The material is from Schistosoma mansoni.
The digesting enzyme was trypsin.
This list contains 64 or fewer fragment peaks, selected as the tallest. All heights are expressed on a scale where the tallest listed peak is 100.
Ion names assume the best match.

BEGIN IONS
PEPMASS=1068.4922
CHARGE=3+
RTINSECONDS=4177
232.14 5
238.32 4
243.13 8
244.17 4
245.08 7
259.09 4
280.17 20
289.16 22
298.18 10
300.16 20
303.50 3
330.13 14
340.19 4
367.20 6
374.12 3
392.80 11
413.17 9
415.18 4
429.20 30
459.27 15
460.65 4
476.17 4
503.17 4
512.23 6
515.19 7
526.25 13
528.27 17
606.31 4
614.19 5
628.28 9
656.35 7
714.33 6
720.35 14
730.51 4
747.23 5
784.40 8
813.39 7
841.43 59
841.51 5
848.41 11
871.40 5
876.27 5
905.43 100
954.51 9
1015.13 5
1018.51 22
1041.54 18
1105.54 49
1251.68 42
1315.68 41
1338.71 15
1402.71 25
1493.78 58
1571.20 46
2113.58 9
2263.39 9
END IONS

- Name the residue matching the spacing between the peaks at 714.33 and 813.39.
  The peaks are 99.06 apart, matching valine (V) with residue mass 99.07.

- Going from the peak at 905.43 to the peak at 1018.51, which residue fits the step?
  Observed 113.08, residue mass 113.08, matched to leucine or isoleucine (L/I).

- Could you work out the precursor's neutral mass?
  3202.455 Da [(m/z − 1.00728) × 3].

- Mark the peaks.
  232.14 (y2 +GR); 289.16 (y3 +G); 459.27 (y5 +GI); 606.31 (y6 +M[Oxidation]); 720.35 (y7 +N); 848.41 (y9 +GA); 905.43 (y10 +G); 1018.51 (y11 +L); 1105.54 (y12 +S); 1315.68 (y14 +PL); 1402.71 (y15 +S); 300.16 (b3 +DAI); 429.20 (b4 +E); 528.27 (b5 +V); 714.33 (b7 +GE); 813.39 (b8 +V); 656.35 (y7-CH4SO); 784.40 (y9-CH4SO); 841.43 (y10-CH4SO); 954.51 (y11-CH4SO); 1041.54 (y12-CH4SO); 1251.68 (y14-CH4SO); 1338.71 (y15-CH4SO); 243.13 (int. IE); 245.08 (int. DE); 259.09 (int. EE); 280.17 (int. ISP-H2O); 298.18 (int. ISP); 374.12 (int. DEE); 415.18 (int. EVGE); 503.17 (int. DEEE)

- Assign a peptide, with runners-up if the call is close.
  DAIEVGEVDEEEEDEISPLSLGGANM[Oxidation]GIGGR, 0.99

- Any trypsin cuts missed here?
  Zero.

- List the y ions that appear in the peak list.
  y2, y3, y5, y6, y7, y9, y10, y11, y12, y14 and y15.

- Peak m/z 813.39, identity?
  m/z 813.39 is labelled b8, which refers to the first 8 residues (DAIEVGEV), charge 1+.